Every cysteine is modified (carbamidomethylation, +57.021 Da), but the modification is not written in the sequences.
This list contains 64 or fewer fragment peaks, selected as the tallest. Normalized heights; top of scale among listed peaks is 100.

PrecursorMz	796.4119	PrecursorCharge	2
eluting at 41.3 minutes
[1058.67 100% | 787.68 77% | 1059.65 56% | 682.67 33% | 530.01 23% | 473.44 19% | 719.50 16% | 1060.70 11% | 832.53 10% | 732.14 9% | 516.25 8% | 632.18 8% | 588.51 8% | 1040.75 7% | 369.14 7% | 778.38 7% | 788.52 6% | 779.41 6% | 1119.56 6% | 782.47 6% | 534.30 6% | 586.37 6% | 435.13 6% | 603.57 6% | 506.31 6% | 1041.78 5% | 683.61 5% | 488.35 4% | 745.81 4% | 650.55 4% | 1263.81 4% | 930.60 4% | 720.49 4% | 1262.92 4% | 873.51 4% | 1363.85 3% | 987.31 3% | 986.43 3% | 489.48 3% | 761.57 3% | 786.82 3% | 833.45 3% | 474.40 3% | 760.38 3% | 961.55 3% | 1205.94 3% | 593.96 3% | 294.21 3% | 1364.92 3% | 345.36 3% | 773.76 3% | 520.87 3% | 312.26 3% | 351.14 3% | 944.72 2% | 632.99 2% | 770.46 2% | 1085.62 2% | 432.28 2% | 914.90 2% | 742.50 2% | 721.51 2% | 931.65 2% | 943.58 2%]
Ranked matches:
  EVTGFPEIMDGRLK (0.99)
Modifications: none
Precursor mass error: +1.0 ppm
Protein: Bifunctional purine biosynthesis protein PurH (purH, P12048)
Cleavage: one end was not made by the enzyme
Marked peaks: 473.44 (y4), 588.51 (y5), 719.50 (y6), 832.53 (y7), 961.55 (y8), 1058.67 (y9), 530.01 (y9²⁺), 632.18 (y11²⁺), 1363.85 (y12), 682.67 (y12²⁺), 732.14 (y13²⁺), 534.30 (b5), 760.38 (b7), 873.51 (b8), 1119.56 (b10), 943.58 (y8-H2O), 312.26 (b3-H2O), 516.25 (b5-H2O), 742.50 (b7-H2O), 506.31 (a5), 787.68 (prec-H2O²⁺), 474.40 (y4 iso1), 720.49 (y6 iso1), 833.45 (y7 iso1), 1059.65 (y9 iso1), 1364.92 (y12 iso1)

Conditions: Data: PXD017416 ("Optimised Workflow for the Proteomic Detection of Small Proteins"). organism=Bacillus subtilis subsp. subtilis str. 168. Experimental condition: strain: 168 trp+; material: cells (intracellular proteins); extract: Lys-C digest; method: LTQ Orbitrap Elite, CID. Fragmentation: CID. Low-resolution MS/MS; allow 0.5 m/z on fragment masses.